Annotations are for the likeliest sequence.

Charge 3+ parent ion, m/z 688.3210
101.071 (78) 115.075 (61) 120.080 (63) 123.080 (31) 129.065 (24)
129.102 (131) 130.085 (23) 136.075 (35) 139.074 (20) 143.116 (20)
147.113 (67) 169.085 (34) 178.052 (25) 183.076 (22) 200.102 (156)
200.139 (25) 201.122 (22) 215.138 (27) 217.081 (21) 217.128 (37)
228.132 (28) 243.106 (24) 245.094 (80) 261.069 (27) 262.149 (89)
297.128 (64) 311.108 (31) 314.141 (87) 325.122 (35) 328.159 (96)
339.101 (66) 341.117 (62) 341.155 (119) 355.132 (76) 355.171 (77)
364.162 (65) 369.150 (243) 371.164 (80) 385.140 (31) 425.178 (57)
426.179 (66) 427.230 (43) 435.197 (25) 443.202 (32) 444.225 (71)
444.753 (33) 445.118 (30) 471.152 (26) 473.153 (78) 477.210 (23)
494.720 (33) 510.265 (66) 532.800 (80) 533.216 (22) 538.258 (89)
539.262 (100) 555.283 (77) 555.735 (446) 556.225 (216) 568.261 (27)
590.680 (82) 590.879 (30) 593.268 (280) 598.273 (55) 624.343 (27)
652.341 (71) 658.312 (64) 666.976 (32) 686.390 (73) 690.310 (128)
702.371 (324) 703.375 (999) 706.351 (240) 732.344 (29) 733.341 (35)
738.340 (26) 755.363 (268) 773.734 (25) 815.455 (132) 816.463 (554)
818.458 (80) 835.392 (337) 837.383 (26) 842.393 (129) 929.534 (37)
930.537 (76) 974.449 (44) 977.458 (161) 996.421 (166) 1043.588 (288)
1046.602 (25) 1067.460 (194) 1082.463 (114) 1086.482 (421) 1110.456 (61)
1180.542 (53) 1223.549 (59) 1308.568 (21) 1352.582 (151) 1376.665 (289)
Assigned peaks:
- y10, 1086.482
- y7, 755.363
- b10, 977.458
- y8, 842.393
- y2, 262.149
- Q immonium, 101.071
- y6, 658.312
- F immonium, 120.080
- b8, 733.341
- y7-NH3, 738.340
- b13, 1308.568
Best candidate: SKGSQGTSPFPM(+15.99)SPPSPDSR
How sure: fairly high, 90%
Close rivals: none
Modifications: oxidation on M12; Molecular formula: C86H135N25O32S; Mass error: -0.7 ppm; Bond coverage: 6 of 19; Observed mass: 2061.941 Da

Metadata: The study covers Homo sapiens and Mus musculus. The study asks how polyglutamine-expanded huntingtin disrupts translation, leading to ribosome pausing, collisions and eIF5A depletion in Huntington's disease models. Proteomics was done on isolated polysomes, including RNase-digested polysomes, and on detergent-resistant aggregate fractions from HD mouse brain and cultured cells. Enzyme: trypsin. These are deconvoluted peaks, so an ion of higher charge, the precursor included, can appear at its 1+ m/z.